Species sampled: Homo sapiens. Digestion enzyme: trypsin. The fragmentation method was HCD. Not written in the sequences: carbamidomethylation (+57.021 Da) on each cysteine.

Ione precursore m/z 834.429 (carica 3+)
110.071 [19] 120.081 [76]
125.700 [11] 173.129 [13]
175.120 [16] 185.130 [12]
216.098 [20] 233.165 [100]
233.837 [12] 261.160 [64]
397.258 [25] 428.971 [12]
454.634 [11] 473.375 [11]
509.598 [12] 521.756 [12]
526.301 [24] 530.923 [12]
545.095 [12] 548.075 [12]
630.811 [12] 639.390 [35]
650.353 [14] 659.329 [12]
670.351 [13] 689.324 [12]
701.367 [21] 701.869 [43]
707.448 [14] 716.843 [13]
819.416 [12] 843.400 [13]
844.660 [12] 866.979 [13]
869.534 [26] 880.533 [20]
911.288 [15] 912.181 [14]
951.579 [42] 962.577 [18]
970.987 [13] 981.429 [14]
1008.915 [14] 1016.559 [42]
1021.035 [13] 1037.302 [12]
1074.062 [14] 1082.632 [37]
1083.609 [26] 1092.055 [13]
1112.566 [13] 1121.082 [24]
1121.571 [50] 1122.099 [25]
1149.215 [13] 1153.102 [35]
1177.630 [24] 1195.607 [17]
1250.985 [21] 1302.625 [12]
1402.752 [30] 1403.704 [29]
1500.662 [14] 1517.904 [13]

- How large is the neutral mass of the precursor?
  M = (m/z − 1.00728) × 3 = 2500.265 Da.

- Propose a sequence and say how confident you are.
  FLAENNKLCETVMAQILEHLK
Confidence: 90%
Other possibilities: none

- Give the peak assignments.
  110.07 [imm(H)]; 120.08 [imm(F)]; 185.13 [LA internal]; 233.17 [a2]; 261.16 [b2]; 397.26 [y3]; 526.30 [y4]; 639.39 [y5]; 689.32 [b6]; 880.53 [y7]; 951.58 [y8]; 1021.04 [y17^2]; 1082.63 [y9]; 1112.57 [b19-H2O^2]; 1121.08 [y19^2]; 1121.57 [b19^2]; 1177.63 [y20^2]; 1302.63 [b11-H2O]

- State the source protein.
  VPS35 endosomal protein-sorting factor-like (VPS35L, Q7Z3J2), residues 856 to 876.

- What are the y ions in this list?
  y3, y4, y5, y7, y8, y9, y17, y19 and y20.

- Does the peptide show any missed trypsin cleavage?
  The missed-cleavage count is 1, with no cut after K7.

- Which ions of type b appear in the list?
  b2, b6 and b19.